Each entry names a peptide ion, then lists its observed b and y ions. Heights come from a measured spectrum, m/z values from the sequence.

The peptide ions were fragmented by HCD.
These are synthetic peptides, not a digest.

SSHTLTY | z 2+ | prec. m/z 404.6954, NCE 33
175.071(2%) b2
182.081(100%) y1
283.129(16%) y2
312.130(25%) b3
314.158(3%) b6++
413.178(44%) b4
526.262(12%) b5
627.310(5%) b6

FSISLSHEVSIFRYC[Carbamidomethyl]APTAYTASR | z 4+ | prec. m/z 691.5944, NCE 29
175.119(33%) y1
235.108(57%) b2
299.153(9%) y5++
333.188(24%) y3
433.722(20%) y8++
434.236(57%) y4
469.241(6%) y9++
544.275(18%) b10++
597.299(63%) y5
635.340(18%) b6
668.336(52%) y6
674.351(10%) b12++
710.346(32%) y18+++
739.357(28%) y19+++
769.384(28%) y7
772.399(14%) b7
777.051(10%) y20+++
777.381(32%) b20+++
782.372(15%) y13++
806.062(85%) y21+++
838.914(11%) y14++
843.757(100%) y22+++
866.437(39%) y8
872.767(90%) y23+++
882.430(47%) y15++
913.948(22%) b15++
931.965(37%) y16++
937.474(14%) y9
949.467(61%) b16++
996.486(28%) y17++
997.993(9%) b17++
1048.517(14%) b18++
1065.015(14%) y18++
1084.036(14%) b19++
1108.531(14%) y19++
1165.567(8%) b20++

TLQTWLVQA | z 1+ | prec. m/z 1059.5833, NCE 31
215.139(60%) b2
218.114(52%) y2
317.182(28%) y3
343.198(82%) b3
444.245(100%) b4
630.325(73%) b5
743.409(93%) b6

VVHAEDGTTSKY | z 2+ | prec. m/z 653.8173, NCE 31
182.081(4%) y1
199.144(5%) b2
310.176(18%) y2
336.203(42%) b3
397.208(8%) y3
407.240(11%) b4
498.256(4%) y4
536.283(7%) b5
554.749(100%) y10++
563.280(2%) b11++
604.283(11%) y11++
651.310(7%) b6
656.325(8%) y6
708.331(3%) b7
771.352(5%) y7
809.379(6%) b8
900.395(10%) y8
910.427(3%) b9
971.432(22%) y9
997.458(5%) b10
1108.491(12%) y10

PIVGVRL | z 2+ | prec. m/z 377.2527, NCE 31
132.102(1%) y1
211.144(16%) b2
288.203(3%) y2
387.271(2%) y3
444.293(23%) y4
543.361(100%) y5
656.445(39%) y6

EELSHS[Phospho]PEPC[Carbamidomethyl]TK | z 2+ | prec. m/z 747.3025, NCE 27
147.113(9%) y1
248.160(15%) y2
259.092(15%) b2
372.177(7%) b3
505.244(100%) y4
518.202(16%) y8++
561.718(26%) y9++
596.267(10%) b5
618.260(36%) y10++
682.781(12%) y11++
731.339(59%) y6
763.266(15%) b6
898.338(23%) y7
989.361(41%) b8
1035.396(10%) y8
1122.429(15%) y9
1246.445(6%) b10

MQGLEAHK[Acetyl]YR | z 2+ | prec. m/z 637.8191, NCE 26
175.119(7%) y1
260.106(32%) b2
317.128(26%) b3
338.182(8%) y2
508.270(54%) y8++
572.299(28%) y9++
645.347(30%) y4
716.384(39%) y5
845.426(59%) y6
958.510(7%) y7
1015.532(100%) y8
1143.591(5%) y9

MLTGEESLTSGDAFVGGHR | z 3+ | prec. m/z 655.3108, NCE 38
175.119(44%) y1
245.132(34%) b2
263.148(3%) y5++
312.178(8%) y2
336.682(7%) y6++
346.180(11%) b3
369.199(10%) y3
426.221(100%) y4
525.289(72%) y5
672.358(50%) y6
743.395(71%) y7
748.318(2%) b7
858.422(19%) y8
860.400(3%) y17++
915.443(50%) y9
1002.475(75%) y10
1103.523(79%) y11
1216.607(13%) y12
1303.639(13%) y13
1432.682(3%) y14

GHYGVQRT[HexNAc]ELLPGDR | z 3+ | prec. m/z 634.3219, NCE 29
175.119(23%) y1
195.088(69%) b2
358.151(19%) b3
415.172(2%) b4
444.220(16%) y4
557.304(5%) y5
670.388(6%) y6
694.362(7%) y10++
743.897(5%) y11++
772.407(51%) y12++
853.939(100%) y13++

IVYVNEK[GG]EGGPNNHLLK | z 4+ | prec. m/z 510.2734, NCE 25
147.113(6%) y1
213.160(29%) b2
260.197(5%) y2
373.281(3%) y3
376.223(4%) b3
418.243(7%) y7++
440.905(2%) y11+++
446.754(5%) y8++
475.264(13%) y9++
483.920(1%) y12+++
521.934(8%) y13+++
539.786(10%) y10++
554.957(11%) y14+++
609.311(82%) y15+++
642.334(17%) y16+++
660.855(13%) y11++
707.852(1%) b12++
718.377(1%) b6
725.376(15%) y12++
738.426(1%) y6
764.873(4%) b13++
782.397(100%) y13++
831.932(34%) y14++
835.478(4%) y7
892.500(2%) y8
913.463(7%) y15++
949.521(6%) y9
1078.564(3%) y10

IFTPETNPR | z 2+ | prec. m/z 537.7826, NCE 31
175.119(26%) y1
244.135(21%) y4++
261.160(49%) b2
272.172(4%) y2
357.182(52%) y6++
362.207(15%) b3
386.215(3%) y3
407.706(32%) y7++
487.262(12%) y4
616.305(10%) y5
713.358(100%) y6
814.405(48%) y7
900.446(4%) b8
961.474(13%) y8

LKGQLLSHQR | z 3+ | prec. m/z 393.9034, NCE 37
175.119(42%) y1
220.622(13%) y3++
242.186(4%) b2
264.138(10%) y4++
299.208(2%) b3
303.178(27%) y2
320.680(7%) y5++
377.222(2%) y6++
427.266(8%) b4
440.236(31%) y3
469.762(2%) y8++
527.268(100%) y4
533.809(3%) y9++
540.350(2%) b5
640.353(59%) y5
753.437(39%) y6
881.495(3%) y7
938.517(15%) y8